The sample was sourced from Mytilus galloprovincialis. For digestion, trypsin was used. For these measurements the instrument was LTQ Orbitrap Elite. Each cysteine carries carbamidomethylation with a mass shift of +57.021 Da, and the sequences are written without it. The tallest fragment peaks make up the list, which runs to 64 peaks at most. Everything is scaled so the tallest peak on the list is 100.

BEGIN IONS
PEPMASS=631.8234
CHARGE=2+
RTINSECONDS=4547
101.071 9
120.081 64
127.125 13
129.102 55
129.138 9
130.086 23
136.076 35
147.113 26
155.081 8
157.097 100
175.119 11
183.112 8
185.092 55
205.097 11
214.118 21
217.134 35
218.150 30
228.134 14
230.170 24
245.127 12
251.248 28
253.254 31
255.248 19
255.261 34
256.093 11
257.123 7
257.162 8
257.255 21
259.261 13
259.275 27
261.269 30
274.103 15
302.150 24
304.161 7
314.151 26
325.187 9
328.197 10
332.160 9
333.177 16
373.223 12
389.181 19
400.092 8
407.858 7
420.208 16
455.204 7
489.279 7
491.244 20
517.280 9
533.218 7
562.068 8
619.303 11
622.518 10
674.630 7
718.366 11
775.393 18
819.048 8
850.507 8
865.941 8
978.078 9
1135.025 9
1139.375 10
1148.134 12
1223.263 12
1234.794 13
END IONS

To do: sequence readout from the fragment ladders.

Neutral mass 1261.632 Da (precursor m/z 631.8234, 2+).

We read the y series from the C-terminus, starting from water plus a proton (19.018):
y1 147.113: +128.095 = K
y2 218.150: +71.037 = A
y3 333.177: +115.027 = a gap consistent with D
y4 420.208: +87.031 = S
y5 491.244: +71.036 = A
y(n) 619.303: +128.059 = possibly Q, or A + G (order not shown)
y(n) 718.366: +99.063 = V
y(n) 775.393: +57.027 = G
How far from the last y ion to MH+? 487.25 = an unassigned stretch

b ladder, starting at 1.007 for a proton, read from the N-terminus:
b2 185.092: +184.085 = possibly P + S (order not shown)
b3 332.160: +147.068 = F
b4 389.181: +57.021 = G

Between the cleavages of b 389.181 and y 775.393, by the precursor mass: 99.07 = V

These singly charged ions give only part of the sequence: {184.085}FGVGV{128.059}AS{115.027}AK.

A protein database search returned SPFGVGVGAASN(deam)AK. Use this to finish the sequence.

Gap 184.085 -> SP (184.085)
Gap 128.059 -> GA (128.059)
Gap 115.027 -> N(deam) (115.027)
Total: 1261.630 Da calculated, 1261.632 Da from the precursor.

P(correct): 99%
What each peak is:
- 120.081: immonium F
- 129.102: y1-H2O
- 130.086: y1-NH3
- 147.113: y1
- 157.097: a2
- 185.092: b2
- 214.118: int(GVG)
- 218.150: y2
- 228.134: int(VGA)
- 256.093: int(ASN(deam)-H2O)
- 274.103: int(ASN(deam))
- 302.150: int(PFG)
- 304.161: a3
- 314.151: b3-H2O
- 332.160: b3
- 333.177: y3
- 389.181: b4
- 420.208: y4
- 491.244: y5
- 619.303: y7
- 718.366: y8
- 775.393: y9